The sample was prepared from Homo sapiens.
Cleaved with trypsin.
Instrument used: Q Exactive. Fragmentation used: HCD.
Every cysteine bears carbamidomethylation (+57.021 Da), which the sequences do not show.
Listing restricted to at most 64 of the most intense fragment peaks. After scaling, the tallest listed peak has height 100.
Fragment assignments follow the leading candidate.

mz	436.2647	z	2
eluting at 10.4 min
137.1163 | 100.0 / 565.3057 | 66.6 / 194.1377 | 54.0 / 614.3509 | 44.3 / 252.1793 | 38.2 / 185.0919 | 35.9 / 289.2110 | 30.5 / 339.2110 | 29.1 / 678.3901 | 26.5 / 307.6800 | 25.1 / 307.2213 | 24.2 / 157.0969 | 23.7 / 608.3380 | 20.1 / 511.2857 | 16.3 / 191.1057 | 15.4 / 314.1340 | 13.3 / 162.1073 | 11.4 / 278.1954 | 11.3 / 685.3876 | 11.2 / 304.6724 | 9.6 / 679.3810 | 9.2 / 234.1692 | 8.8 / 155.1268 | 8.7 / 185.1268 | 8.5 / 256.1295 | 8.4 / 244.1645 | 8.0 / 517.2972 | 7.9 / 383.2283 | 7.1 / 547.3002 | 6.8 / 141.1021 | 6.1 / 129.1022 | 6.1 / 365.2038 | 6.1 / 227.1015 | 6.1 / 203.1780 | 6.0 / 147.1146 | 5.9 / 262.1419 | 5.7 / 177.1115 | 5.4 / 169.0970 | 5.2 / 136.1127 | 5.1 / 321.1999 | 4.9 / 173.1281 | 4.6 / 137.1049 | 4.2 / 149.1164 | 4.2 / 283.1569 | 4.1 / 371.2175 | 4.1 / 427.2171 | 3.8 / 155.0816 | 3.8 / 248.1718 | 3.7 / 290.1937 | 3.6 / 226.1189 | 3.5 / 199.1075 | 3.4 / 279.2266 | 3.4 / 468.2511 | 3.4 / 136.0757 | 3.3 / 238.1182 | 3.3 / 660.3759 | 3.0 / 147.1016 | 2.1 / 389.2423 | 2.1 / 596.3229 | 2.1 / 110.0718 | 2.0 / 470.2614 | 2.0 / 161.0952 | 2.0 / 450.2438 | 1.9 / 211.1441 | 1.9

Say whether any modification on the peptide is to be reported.
Yes. To be listed: a heavy SILAC label on K2 and a heavy SILAC label on K8.

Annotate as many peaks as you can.
m/z 155.1268: y1 +K[Label:13C(6)15N(2)]
m/z 252.1793: y2 +P
m/z 339.2110: y3 +S
m/z 468.2511: y4 +E
m/z 565.3057: y5 +P
m/z 283.1569: y5^2
m/z 678.3901: y6 +L
m/z 194.1377: b2 +GK[Label:13C(6)15N(2)]
m/z 307.2213: b3 +L
m/z 137.1163: y1-H2O
m/z 234.1692: y2-H2O
m/z 321.1999: y3-H2O
m/z 450.2438: y4-H2O
m/z 226.1189: y4-NH3^2
m/z 547.3002: y5-H2O
m/z 660.3759: y6-H2O
m/z 177.1115: b2-NH3
m/z 289.2110: b3-H2O
m/z 290.1937: b3-NH3
m/z 279.2266: a3
m/z 314.1340: int(PES)
m/z 427.2171: int(LPES)

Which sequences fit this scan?
GK[Label:13C(6)15N(2)]LPESPK[Label:13C(6)15N(2)] (confidence 0.99)

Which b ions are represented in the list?
b2 and b3.